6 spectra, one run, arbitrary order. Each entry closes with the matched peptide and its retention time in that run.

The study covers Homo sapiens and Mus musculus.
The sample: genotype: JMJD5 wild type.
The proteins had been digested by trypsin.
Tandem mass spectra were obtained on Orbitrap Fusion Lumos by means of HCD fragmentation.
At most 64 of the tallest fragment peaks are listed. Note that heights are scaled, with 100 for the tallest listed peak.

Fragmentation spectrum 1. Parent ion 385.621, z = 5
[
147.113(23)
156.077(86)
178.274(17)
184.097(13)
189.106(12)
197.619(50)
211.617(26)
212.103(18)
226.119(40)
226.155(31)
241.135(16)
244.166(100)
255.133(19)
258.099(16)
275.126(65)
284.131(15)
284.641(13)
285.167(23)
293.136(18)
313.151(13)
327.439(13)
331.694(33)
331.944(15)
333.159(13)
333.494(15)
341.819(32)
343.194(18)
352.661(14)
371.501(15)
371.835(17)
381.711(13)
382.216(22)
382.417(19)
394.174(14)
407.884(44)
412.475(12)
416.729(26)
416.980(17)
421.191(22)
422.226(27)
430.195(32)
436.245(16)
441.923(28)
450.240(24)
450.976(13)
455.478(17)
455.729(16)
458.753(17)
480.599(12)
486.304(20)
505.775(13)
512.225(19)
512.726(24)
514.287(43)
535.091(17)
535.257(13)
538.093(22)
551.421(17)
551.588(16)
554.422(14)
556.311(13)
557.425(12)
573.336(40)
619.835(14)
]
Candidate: RQHSPRHKPNISNKPK
Confidence in the match: confident, 99%
Other candidates: none found
Annotation: y2 = 244.166 | b8^2 = 514.287 | y5 = 573.336 | y2-H2O = 226.155 | b3 = 422.226 | b3^2 = 211.617 | b7^2 = 450.240 | y1 = 147.113 | b2 = 285.167 | precursor-NH3^5 = 382.216 | y4 = 486.304 | precursor-NH3^5 M+1 = 382.417 | b4^2 = 255.133 | b8^3 = 343.194 | b10^2 = 619.835 | b6^2 = 381.711 | b8-NH3^2 = 505.775 | y5-NH3 = 556.311
Recorded at 6.7 min

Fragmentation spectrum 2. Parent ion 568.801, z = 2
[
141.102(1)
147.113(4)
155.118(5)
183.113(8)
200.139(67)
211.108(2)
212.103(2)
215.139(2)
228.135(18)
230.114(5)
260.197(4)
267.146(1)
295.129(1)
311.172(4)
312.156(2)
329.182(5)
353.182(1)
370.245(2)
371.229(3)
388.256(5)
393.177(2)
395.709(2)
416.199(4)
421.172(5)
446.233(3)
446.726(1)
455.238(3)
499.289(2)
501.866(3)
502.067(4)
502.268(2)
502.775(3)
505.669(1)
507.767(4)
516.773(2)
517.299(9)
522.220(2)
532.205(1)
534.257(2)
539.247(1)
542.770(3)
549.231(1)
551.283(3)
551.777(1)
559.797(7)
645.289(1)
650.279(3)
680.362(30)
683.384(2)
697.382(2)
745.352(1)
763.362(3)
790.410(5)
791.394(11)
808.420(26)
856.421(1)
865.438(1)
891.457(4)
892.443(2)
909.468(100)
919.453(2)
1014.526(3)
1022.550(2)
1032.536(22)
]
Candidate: NLTQYEQLK
Confidence in the match: confident, 99%
Other candidates: none found
Annotation: y7 = 909.468 | a2 = 200.139 | y5 = 680.362 | y6 = 808.420 | b2 = 228.135 | y6-NH3 = 791.394 | y4 = 517.299 | precursor-H2O^2 = 559.797 | int(QYE) = 421.172 | y3 = 388.256 | b3 = 329.182 | y6-H2O = 790.410 | int(TQ) = 230.114 | b3-H2O = 311.172 | y2 = 260.197 | y1 = 147.113 | y7-H2O = 891.457 | y7^2 = 455.238 | y3-NH3 = 371.229 | y8-H2O^2 = 502.775 | y7-H2O^2 = 446.233 | y4-H2O = 499.289 | b2-NH3 = 211.108 | y7-NH3 = 892.443 | y6-H2O^2 = 395.709 | int(YEQL) = 534.257 | y3-H2O = 370.245 | int(TQYE) = 522.220 | y8 = 1022.550 | int(TQY) = 393.177 | b3-NH3 = 312.156 | int(TQ-H2O) = 212.103 | int(LT) = 215.139 | y7-NH3^2 = 446.726 | int(QYEQ) = 549.231
Recorded at 28.8 min

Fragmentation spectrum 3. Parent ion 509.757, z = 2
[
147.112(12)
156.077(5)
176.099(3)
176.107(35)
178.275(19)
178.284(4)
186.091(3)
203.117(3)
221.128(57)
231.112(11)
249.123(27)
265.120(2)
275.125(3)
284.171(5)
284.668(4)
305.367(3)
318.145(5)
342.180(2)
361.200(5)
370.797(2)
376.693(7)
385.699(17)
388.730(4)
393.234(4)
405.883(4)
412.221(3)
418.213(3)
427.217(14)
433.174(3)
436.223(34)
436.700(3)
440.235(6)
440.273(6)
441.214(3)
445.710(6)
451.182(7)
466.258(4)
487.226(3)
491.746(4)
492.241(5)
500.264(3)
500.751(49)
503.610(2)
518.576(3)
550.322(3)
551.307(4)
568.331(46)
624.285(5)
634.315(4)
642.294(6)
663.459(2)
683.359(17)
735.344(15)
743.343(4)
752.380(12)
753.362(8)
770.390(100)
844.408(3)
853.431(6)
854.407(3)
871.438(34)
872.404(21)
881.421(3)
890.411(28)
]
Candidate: FTSDQRHK
Confidence in the match: confident, 99%
Other candidates: none found
Annotation: y6 = 770.390 | a2 = 221.128 | precursor-H2O^2 = 500.751 | y4 = 568.331 | y7^2 = 436.223 | y7 = 871.438 | b2 = 249.123 | b7 = 872.404 | y6^2 = 385.699 | y5 = 683.359 | b6 = 735.344 | y7-H2O^2 = 427.217 | y6-H2O = 752.380 | y1 = 147.112 | b2-H2O = 231.112 | y6-NH3 = 753.362 | y6-H2O^2 = 376.693 | b4 = 451.182 | y3 = 440.273 | y7-H2O = 853.431 | b3-H2O = 318.145 | y2 = 284.171 | y4^2 = 284.668 | y4-NH3 = 551.307 | int(SDQR) = 487.226 | y4-H2O = 550.322 | b7^2 = 436.700 | a7 = 844.408 | b4-H2O = 433.174 | y5^2 = 342.180
Recorded at 4.3 min

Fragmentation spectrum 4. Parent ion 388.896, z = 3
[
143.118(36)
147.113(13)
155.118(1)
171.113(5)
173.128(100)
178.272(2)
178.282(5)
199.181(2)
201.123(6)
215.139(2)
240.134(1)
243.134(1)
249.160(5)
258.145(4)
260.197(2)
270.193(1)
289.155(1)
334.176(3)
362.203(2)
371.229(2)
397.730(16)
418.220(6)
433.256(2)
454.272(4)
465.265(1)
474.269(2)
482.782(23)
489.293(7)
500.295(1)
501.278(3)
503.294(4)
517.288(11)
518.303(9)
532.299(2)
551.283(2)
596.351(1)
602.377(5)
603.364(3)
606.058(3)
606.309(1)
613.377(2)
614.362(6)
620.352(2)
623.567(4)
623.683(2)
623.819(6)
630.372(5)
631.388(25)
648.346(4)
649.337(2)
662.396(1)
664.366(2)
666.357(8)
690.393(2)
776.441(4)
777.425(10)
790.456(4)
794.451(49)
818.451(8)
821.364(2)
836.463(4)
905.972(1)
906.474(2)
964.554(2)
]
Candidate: SIGLYLRSQK
Confidence in the match: confident, 99%
Other candidates: none found
Annotation: a2 = 173.128 | y6 = 794.451 | int(IG-CO) = 143.118 | y5 = 631.388 | y8^2 = 482.782 | y6^2 = 397.730 | y1 = 147.113 | y6-NH3 = 777.425 | y4 = 518.303 | y5-NH3 = 614.362 | b2 = 201.123 | int(IG) = 171.113 | y7^2 = 454.272 | y6-H2O = 776.441 | b3 = 258.145 | int(GLY) = 334.176 | y4-NH3 = 501.278 | y5-H2O = 613.377 | y8 = 964.554 | b4 = 371.229 | y3 = 362.203 | int(YLR) = 433.256 | y8-NH3^2 = 474.269 | b3-H2O = 240.134 | int(LR) = 270.193 | y4-H2O = 500.295
Recorded at 29.3 min

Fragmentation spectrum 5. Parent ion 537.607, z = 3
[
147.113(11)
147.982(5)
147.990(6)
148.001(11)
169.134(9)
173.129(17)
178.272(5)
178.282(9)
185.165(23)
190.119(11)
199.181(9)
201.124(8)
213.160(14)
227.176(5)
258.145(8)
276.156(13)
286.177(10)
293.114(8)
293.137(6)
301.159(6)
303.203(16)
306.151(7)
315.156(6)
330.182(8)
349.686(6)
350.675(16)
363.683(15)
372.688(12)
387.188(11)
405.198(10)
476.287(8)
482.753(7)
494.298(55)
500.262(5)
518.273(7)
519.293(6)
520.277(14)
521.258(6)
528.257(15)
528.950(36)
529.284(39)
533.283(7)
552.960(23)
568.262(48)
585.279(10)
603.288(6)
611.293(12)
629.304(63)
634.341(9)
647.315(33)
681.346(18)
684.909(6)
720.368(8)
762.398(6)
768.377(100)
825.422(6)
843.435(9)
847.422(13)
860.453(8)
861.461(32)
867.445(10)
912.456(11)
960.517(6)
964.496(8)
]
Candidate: EPRYTPVSIYEEK
Confidence in the match: confident, 99%
Other candidates: none found
Annotation: y6 = 768.377 | b5-H2O = 629.304 | y4 = 568.262 | b5 = 647.315 | y5 = 681.346 | int(SI-CO) = 173.129 | b6-H2O^2 = 363.683 | b4-H2O = 528.257 | y2 = 276.156 | b6^2 = 372.688 | y3-H2O = 387.188 | b8-H2O = 912.456 | y1 = 147.113 | y7 = 867.445 | y3 = 405.198 | b7 = 843.435 | int(YE) = 293.114 | y8 = 964.496 | y2-H2O = 258.145 | int(SI) = 201.124 | int(PRYT) = 518.273 | y8^2 = 482.753 | b7-H2O = 825.422 | b5-H2O^2 = 315.156
Recorded at 31.2 min

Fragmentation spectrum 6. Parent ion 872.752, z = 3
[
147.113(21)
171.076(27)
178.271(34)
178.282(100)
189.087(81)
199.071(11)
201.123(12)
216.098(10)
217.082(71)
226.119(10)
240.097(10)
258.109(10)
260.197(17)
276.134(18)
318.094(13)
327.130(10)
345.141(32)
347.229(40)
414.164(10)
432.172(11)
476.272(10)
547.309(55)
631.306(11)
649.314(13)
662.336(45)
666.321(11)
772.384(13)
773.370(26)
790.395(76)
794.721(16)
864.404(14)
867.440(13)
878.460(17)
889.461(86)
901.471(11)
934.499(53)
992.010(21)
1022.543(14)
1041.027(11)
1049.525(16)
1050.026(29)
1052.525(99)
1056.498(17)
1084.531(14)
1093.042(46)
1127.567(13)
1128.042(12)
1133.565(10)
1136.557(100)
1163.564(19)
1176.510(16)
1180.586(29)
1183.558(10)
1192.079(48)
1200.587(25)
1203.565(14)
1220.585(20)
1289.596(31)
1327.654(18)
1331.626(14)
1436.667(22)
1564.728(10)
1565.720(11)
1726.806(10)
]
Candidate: SEQSSDDLRTGLFQYVQDAESLK
Confidence in the match: confident, 99%
Other candidates: none found
Annotation: y20^2 = 1136.557 | y9 = 1052.525 | y8 = 889.461 | a2 = 189.087 | y7 = 790.395 | b2 = 217.082 | y5 = 547.309 | y16^2 = 934.499 | y21-NH3^2 = 1192.079 | y19^2 = 1093.042 | y6 = 662.336 | y3 = 347.229 | b3 = 345.141 | b12 = 1289.596 | y10 = 1180.586 | y18^2 M+1 = 1050.026 | y7-NH3 = 773.370 | y21^2 = 1200.587 | b13 = 1436.667 | y17^2 = 992.010 | y1 = 147.113 | y10-NH3 = 1163.564 | y11 = 1327.654 | int(FQ) = 276.134 | y2 = 260.197 | b11 = 1176.510 | y18^2 = 1049.525 | b15^2 = 864.404 | y19-NH3^2 = 1084.531 | int(SDD) = 318.094 | y7-H2O = 772.384 | int(SL) = 201.123 | y20-NH3^2 = 1128.042 | b4 = 432.172 | b2-H2O = 199.071 | b14 M+1 = 1565.720 | int(EQ) = 258.109 | y4 = 476.272 | int(QS) = 216.098 | int(EQ-H2O) = 240.097 | b3-H2O = 327.130 | b14 = 1564.728 | b4-H2O = 414.164
Recorded at 49.0 min